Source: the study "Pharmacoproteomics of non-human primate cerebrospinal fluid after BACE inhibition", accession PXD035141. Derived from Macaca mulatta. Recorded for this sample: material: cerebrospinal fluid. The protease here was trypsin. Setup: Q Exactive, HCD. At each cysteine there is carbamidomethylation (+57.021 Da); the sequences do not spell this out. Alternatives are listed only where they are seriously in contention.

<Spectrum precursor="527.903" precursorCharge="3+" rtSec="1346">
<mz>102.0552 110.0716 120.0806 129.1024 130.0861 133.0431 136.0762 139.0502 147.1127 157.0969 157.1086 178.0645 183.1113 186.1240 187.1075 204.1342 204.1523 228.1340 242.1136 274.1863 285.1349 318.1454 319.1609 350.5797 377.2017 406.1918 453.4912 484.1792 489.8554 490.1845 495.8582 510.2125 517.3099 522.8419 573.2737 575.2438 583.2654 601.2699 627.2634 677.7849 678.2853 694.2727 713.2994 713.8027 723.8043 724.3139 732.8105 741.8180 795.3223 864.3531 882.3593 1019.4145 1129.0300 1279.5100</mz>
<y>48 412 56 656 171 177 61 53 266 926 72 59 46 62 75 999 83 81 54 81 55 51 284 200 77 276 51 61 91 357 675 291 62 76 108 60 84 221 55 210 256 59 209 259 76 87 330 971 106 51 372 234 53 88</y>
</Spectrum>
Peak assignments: [(204.1342, "y2+"), (741.8180, "y14++"), (157.0969, "b2+"), (129.1024, "a2+"), (110.0716, "Imm-H"), (882.3593, "y8+"), (732.8105, "y14-H2O++"), (510.2125, "y9++"), (319.1609, "y3+"), (406.1918, "y4+"), (147.1127, "y1+"), (713.8027, "y13++ 13C"), (678.2853, "y12++ 13C"), (1019.4145, "y9+"), (677.7849, "y12++"), (713.2994, "y13++"), (133.0431, "Imm-C(cam)"), (130.0861, "y1-NH3+"), (795.3223, "y7+"), (228.1340, "b3+"), (187.1075, "y2-NH3+"), (186.1240, "y2-H2O+"), (694.2727, "y6+"), (120.0806, "Imm-F"), (285.1349, "int(FH)"), (627.2634, "y11++"), (864.3531, "y8-H2O+")]
Leading candidate: VGATSFHSTCQSN(+0.98)GK (very strong, 99%)
Monoisotopic mass: 1580.6889 Da; Share of listed intensity explained: 72%; Backbone bonds with an ion: 12 of 14; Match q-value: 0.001; Stretches of unproven order: S5-F6, C10-Q11